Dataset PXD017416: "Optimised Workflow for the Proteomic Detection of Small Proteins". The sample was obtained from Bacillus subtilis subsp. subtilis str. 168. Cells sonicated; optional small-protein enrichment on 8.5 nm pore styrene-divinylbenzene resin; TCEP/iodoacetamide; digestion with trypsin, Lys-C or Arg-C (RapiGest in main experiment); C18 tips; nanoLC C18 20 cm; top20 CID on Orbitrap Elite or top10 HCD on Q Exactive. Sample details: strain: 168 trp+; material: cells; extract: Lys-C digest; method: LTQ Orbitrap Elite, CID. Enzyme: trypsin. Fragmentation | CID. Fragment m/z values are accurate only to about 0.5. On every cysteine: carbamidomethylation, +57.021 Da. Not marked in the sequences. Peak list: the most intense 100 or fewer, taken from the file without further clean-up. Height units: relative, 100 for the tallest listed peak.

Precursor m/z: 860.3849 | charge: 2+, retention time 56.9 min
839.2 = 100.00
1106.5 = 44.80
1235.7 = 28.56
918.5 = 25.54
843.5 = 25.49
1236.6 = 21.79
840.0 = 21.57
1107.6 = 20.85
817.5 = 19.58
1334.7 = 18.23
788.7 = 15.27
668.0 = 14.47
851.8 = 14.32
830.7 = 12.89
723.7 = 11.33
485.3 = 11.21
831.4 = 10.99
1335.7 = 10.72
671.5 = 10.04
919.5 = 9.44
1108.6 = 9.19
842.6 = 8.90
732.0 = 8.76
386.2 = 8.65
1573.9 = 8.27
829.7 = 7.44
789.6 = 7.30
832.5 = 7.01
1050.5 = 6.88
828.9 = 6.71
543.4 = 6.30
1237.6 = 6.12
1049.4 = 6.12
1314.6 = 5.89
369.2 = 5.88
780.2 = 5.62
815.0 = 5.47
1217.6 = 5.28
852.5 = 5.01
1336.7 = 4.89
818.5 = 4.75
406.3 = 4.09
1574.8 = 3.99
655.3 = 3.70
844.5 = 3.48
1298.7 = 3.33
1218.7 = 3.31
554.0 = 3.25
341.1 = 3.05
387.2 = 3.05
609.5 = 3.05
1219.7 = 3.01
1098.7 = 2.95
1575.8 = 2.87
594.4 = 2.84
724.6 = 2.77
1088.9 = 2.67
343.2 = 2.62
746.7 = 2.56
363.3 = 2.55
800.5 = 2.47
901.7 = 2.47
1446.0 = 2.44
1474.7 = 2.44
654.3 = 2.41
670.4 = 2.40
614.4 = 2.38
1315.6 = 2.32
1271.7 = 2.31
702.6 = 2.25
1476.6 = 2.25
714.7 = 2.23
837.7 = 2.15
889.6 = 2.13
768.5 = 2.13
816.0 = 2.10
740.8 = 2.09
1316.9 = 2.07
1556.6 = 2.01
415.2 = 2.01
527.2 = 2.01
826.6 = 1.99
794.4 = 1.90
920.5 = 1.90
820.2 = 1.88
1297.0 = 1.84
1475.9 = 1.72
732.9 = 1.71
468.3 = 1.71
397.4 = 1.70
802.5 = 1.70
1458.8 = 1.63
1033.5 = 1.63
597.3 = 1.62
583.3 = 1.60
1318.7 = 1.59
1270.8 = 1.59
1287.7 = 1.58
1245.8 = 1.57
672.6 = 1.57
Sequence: (carb)-TLQVEGMSCQHCVK, 0.85; alternatively other, 0.15
Theoretical neutral mass: 1718.7538 Da
Mass error: +0.8 ppm
Cleavages seen: 11 of 13
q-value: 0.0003
Protein match: Copper chaperone CopZ (copZ, O32221)
Position in protein: 5-18
Measured neutral mass: 1718.755 Da
Residues whose order the peaks leave open: G6-M7, C9-Q10
Peak labels: [(1106.5, "y9"), (1235.7, "y10"), (918.5, "y7"), (1236.6, "y10 M+1"), (1107.6, "y9 M+1"), (1334.7, "y11"), (788.7, "y13 2+"), (668.0, "y11 2+"), (851.8, "precursor-H2O 2+"), (485.3, "b4"), (831.4, "y6"), (1335.7, "y11 M+1"), (671.5, "y5 or b6"), (919.5, "y7 M+1"), (732.0, "y12 2+"), (386.2, "b3"), (1573.9, "b13"), (832.5, "y6 M+1"), (543.4, "y4"), (1314.6, "b11"), (369.2, "b3-NH3"), (1217.6, "y10-H2O"), (406.3, "y3"), (1574.8, "b13 M+1"), (554.0, "y9 2+"), (387.2, "b3 M+1"), (1474.7, "b12"), (614.4, "b5"), (1315.6, "b11 M+1"), (889.6, "b8"), (1556.6, "b13-NH3"), (1475.9, "b12 M+1"), (802.5, "b7")]